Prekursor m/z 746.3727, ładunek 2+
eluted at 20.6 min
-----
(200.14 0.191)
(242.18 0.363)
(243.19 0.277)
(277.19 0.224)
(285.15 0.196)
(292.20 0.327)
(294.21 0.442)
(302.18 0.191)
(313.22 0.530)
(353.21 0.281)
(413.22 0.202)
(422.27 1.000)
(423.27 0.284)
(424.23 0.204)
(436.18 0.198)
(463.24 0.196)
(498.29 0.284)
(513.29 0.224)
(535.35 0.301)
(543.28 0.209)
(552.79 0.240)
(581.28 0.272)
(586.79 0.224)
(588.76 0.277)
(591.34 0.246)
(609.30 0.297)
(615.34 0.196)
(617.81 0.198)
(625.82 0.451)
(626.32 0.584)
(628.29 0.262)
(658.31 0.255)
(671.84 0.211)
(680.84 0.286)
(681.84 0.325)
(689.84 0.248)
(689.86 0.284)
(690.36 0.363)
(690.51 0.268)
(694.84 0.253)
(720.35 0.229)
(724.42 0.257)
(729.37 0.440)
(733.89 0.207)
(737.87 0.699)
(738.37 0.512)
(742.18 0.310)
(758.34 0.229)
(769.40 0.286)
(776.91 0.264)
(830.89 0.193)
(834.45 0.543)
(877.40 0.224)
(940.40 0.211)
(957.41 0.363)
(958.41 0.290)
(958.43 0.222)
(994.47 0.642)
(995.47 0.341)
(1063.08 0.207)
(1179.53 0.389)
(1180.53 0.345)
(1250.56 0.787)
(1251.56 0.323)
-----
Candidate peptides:
1) IQAGQC[Carbamidomethyl]GNQIGAKF | 50%
2) LQAGQC[Carbamidomethyl]GNQIGAKF | 50%
Peak assignments, taking the likeliest candidate: 242.18 [b2], 277.19 [y2-NH3], 285.15 [a3], 294.21 [y2], 313.22 [b3], 353.21 [b4-NH3], 422.27 [y4], 423.27 [y4 isotope], 498.29 [b5], 535.35 [y5], 625.82 [y12++], 658.31 [b6], 689.86 [y13++], 834.45 [y8], 940.40 [b9-NH3], 957.41 [b9], 994.47 [y9], 995.47 [y9 isotope], 1179.53 [y11], 1180.53 [y11 isotope], 1250.56 [y12], 1251.56 [y12 isotope]

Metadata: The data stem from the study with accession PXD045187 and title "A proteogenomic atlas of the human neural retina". The sample under study is from Homo sapiens. Experimental condition: material: neural retina; clinical group: healthy (no visual impairment). The proteins underwent chymotrypsin digestion. Mass spectrometer used: timsTOF Pro 2. Expect fragment mass errors of up to 0.5 m/z.